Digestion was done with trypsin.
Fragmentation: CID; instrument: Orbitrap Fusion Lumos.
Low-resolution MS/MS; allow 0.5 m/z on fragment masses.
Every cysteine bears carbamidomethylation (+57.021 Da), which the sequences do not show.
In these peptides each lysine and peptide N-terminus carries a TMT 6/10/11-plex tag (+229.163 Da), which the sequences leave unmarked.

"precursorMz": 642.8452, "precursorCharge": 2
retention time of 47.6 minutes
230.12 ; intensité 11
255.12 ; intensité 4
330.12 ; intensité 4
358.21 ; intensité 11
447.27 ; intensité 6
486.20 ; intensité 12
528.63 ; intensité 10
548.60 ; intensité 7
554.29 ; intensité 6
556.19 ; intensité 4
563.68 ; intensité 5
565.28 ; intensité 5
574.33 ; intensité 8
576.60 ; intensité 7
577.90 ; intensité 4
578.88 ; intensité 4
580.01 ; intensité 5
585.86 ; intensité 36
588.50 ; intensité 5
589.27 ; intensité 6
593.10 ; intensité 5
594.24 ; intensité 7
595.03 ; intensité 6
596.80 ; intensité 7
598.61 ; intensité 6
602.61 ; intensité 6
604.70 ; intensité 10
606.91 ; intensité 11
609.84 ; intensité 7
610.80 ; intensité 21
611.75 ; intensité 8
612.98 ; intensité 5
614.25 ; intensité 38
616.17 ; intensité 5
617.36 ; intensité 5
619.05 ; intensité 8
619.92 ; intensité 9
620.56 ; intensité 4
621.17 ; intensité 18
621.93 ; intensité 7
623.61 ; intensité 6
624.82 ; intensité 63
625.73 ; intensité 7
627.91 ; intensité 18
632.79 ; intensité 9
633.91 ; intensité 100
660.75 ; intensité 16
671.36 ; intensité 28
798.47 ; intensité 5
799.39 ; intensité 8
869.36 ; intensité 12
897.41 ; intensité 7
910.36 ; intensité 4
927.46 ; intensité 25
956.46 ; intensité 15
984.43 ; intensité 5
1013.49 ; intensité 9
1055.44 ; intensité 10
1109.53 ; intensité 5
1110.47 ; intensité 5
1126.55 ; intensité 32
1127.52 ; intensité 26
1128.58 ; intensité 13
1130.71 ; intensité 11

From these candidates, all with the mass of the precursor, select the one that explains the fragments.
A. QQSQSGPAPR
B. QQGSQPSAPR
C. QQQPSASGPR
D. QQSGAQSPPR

QQQPSASGPR, choice C. Totals of matched b and y ions: 6 for A, 6 for B, 12 for C and 6 for D.

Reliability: confident
Marked peaks: 255.12 = y2-NH3+; 330.12 = a1+; 358.21 = b1+; 486.20 = b2+; 556.19 = y6-H2O+; 574.33 = y6+; 614.25 = b3+; 633.91 = precursor-H2O++; 671.36 = y7+; 798.47 = b5+; 799.39 = y8+; 869.36 = b6+; 910.36 = y9-NH3+; 927.46 = y9+; 956.46 = b7+; 1013.49 = b8+